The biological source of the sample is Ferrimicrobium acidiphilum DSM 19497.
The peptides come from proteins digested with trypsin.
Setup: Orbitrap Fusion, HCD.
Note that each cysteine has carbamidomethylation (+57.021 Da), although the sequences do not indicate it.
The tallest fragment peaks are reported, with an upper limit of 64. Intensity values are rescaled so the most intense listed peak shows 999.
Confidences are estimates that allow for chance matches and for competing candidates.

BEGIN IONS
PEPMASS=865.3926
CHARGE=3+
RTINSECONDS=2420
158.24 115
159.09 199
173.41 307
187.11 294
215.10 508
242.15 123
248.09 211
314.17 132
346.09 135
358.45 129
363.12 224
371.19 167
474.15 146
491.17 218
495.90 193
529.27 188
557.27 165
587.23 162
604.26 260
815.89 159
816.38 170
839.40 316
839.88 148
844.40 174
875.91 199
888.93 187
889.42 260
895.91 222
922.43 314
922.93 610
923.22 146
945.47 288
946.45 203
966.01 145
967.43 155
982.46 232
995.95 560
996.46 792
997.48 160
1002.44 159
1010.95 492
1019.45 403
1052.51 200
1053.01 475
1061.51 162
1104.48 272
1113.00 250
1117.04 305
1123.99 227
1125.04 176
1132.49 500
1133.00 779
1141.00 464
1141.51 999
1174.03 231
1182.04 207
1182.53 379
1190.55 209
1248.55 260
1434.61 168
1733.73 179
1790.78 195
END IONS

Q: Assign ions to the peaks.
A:
* 1141.51 = b11
* 996.46 = b17++ iso1
* 1133.00 = y19-NH3++ iso1
* 922.93 = b16++ iso1
* 995.95 = b17++
* 215.10 = b2
* 1132.49 = y19-NH3++
* 1010.95 = y17-NH3++
* 1053.01 = b18++ iso1
* 1141.00 = y19++
* 1019.45 = y17++
* 1182.53 = y20-NH3++ iso1
* 922.43 = b16++
* 187.11 = a2
* 604.26 = y5
* 1174.03 = b20++
* 363.12 = y3
* 491.17 = y4
* 248.09 = y2
* 1190.55 = y20++
* 1182.04 = y20-NH3++
* 1052.51 = b18++
* 159.09 = Imm-W
* 875.91 = y14++
* 1733.73 = y14-NH3
* 844.40 = b8
* 371.19 = b4
* 557.27 = b5
* 587.23 = y5-NH3
* 967.43 = y16-NH3++
* 474.15 = y4-NH3
* 346.09 = y3-NH3
* 314.17 = b3
* 242.15 = internal LQ

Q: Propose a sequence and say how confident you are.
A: VDVGWSEAPEAHHWELFLQDND 99%

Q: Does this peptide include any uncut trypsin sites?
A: No, none.

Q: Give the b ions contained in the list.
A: b2, b3, b4, b5, b8, b11, b16, b17, b18 and b20.

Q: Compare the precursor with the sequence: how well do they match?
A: m/z (calc) = 865.3909; error = +1.9 ppm.